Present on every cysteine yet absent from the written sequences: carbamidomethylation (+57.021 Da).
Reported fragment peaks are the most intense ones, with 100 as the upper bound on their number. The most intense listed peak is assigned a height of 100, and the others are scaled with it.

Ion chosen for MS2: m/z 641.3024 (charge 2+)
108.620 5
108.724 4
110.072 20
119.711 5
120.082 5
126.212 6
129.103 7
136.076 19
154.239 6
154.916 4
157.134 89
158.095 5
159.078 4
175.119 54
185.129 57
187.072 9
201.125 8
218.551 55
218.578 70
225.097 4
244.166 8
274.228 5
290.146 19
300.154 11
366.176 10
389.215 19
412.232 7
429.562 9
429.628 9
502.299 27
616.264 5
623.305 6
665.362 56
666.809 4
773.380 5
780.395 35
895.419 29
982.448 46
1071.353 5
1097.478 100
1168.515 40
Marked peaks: 175.119 -> y1; 290.146 -> y2; 389.215 -> y3; 502.299 -> y4; 665.362 -> y5; 780.395 -> y6; 895.419 -> y7; 982.448 -> y8; 1097.478 -> y9; 1168.515 -> y10; 185.129 -> b2; 300.154 -> b3; 158.095 -> y1-NH3; 157.134 -> a2; 159.078 -> internal AD-CO; 187.072 -> internal AD; 136.076 -> imm Y
Rank 1: LADSDDYLVDR, probability 99%
Formula: C54H84N14O22 | Calculated mass: 1280.5885 Da | Precursor mass error: +1.4 ppm | Share of listed intensity explained: 69% | Bonds covered: 10 of 10 | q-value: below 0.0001

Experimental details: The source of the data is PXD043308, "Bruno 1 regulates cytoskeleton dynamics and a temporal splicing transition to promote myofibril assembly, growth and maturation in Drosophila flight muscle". Sample organism: Drosophila melanogaster. Experimental condition: material: flight muscle. Proteins were digested with trypsin. Fragmentation by HCD; spectra measured on Q Exactive HF.